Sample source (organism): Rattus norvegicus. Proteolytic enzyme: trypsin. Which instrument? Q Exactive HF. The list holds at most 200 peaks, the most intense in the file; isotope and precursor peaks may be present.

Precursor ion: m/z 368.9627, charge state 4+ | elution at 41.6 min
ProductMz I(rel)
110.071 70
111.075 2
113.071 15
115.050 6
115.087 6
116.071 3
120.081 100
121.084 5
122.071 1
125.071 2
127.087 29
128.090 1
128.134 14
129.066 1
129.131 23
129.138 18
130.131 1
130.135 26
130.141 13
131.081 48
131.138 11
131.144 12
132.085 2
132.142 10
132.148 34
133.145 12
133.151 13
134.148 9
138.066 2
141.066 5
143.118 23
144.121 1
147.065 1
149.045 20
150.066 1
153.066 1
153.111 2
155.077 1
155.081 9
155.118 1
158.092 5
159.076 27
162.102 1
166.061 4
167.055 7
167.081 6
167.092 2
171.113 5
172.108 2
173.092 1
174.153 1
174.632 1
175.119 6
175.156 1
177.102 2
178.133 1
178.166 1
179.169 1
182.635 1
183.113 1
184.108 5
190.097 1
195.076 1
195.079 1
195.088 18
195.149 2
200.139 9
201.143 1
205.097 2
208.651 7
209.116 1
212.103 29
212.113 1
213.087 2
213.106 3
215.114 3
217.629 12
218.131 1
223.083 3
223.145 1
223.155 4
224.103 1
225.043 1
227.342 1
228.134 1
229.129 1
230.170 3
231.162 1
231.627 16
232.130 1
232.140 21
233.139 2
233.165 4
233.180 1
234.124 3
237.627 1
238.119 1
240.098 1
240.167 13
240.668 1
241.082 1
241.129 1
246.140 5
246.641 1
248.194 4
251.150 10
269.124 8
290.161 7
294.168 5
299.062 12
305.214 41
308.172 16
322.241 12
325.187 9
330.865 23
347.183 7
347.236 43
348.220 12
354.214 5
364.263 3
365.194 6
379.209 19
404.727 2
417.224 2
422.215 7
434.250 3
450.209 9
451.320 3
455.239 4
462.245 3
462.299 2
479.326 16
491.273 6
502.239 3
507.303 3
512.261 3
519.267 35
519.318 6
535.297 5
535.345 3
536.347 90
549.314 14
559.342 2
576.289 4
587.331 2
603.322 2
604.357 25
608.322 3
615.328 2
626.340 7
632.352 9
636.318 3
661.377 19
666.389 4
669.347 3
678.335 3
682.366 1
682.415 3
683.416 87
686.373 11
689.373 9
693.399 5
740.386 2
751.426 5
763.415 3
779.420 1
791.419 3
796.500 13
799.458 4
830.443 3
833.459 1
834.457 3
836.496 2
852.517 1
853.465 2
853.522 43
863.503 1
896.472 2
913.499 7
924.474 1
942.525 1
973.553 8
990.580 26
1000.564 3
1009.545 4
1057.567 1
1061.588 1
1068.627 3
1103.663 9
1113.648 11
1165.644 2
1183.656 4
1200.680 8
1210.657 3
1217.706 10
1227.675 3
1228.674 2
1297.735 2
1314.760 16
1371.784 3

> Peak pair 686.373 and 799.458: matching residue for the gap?
The gap comes to 113.085. The residue that fits is leucine or isoleucine (L/I), residue mass 113.084.

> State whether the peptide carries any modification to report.
Yes, the peptide has a TMTpro tag on the N-terminus.

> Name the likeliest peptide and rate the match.
[TMTpro]-TGPNLHGLFGR
Reliability: 0.99

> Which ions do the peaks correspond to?
120.081 = Imm-F, 110.071 = Imm-H, 305.214 = tag ion, 519.267 = internal-PNLHG, 132.148 = reporter, 130.135 = reporter, 129.131 = reporter, 232.140 = y_2, 379.209 = y_3, 129.138 = reporter, 308.172 = internal-LHG, 128.134 = reporter, 549.314 = y_5, 130.141 = reporter, 133.151 = reporter, 131.144 = reporter, 133.145 = reporter, 686.373 = y_6, 131.138 = reporter, 132.142 = reporter, 632.352 = internal-PNLHGL, 134.148 = reporter, 325.187 = internal-PNL, 269.124 = internal-GPN, 422.215 = internal-NLHG, 913.499 = y_8, 491.273 = b_7++, 365.194 = internal-NLH, 175.119 = y_1, 121.084 = Imm-F isotope, 158.092 = y_1-NH3, 455.239 = internal-HGLF, 799.458 = y_7, 462.245 = internal-PNLH, 215.114 = y_2-NH3, 669.347 = y_6-NH3, 111.075 = Imm-H isotope, 896.472 = y_8-NH3, 130.131 = reporter, 229.129 = y_8++++